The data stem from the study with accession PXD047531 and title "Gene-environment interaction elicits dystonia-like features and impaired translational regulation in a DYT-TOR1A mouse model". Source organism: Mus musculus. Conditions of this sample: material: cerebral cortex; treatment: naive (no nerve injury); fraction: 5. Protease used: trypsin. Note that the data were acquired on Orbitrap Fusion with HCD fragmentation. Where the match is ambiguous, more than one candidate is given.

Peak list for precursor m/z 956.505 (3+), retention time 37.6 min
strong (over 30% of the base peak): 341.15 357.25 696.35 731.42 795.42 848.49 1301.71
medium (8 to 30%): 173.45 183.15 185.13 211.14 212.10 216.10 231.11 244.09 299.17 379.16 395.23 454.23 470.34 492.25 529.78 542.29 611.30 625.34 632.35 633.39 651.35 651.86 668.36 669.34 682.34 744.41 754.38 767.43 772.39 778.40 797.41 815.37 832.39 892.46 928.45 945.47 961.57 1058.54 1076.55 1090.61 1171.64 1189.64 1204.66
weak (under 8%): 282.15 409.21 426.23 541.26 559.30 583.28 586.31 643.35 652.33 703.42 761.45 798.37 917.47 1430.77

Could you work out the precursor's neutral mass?
Mass (neutral) 2866.493 Da, computed as (m/z − 1.00728) × 3.

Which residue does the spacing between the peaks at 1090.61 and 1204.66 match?
It works out to 114.05, which fits asparagine (N) (residue mass 114.04).

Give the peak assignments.
m/z 357.25: y3
m/z 470.34: y4
m/z 633.39: y5
m/z 761.45: y6
m/z 848.49: y7
m/z 961.57: y8
m/z 1090.61: y9
m/z 1204.66: y10
m/z 1301.71: y11
m/z 651.35: y11^2+
m/z 1430.77: y12
m/z 185.13: b2
m/z 299.17: b3
m/z 559.30: b5
m/z 696.35: b6
m/z 795.42: b7
m/z 892.46: b8
m/z 1076.55: b10
m/z 1189.64: b11
m/z 282.15: b3-NH3
m/z 395.23: b4-NH3
m/z 632.35: b6-CH4SO
m/z 731.42: b7-CH4SO
m/z 778.40: b7-NH3
m/z 1058.54: b10-H2O
m/z 529.78: b10-H2O^2+
m/z 1171.64: b11-H2O
m/z 586.31: b11-H2O^2+
m/z 945.47: b17-NH3^2+
m/z 668.36: a6
m/z 767.43: a7
m/z 183.15: int(LP-CO)
m/z 211.14: int(LP)
m/z 212.10: int(PN)
m/z 216.10: int(SQ)
m/z 244.09: int(NE)
m/z 341.15: int(EPN)
m/z 379.16: int(SQY)
m/z 454.23: int(PNEI)
m/z 492.25: int(ISQY)
m/z 541.26: int(PNEIS)
m/z 643.35: int(PPSLFT)

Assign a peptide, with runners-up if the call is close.
IANLM(ox)HVPPSLFTEPNEISQYLPIK
Match confidence: 99%

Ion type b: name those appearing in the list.
b2, b3, b5, b6, b7, b8, b10 and b11.

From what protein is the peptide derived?
TIP41-like protein (Tiprl, Q8BH58), residues 221 to 245.

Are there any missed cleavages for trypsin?
Missed cleavages: none.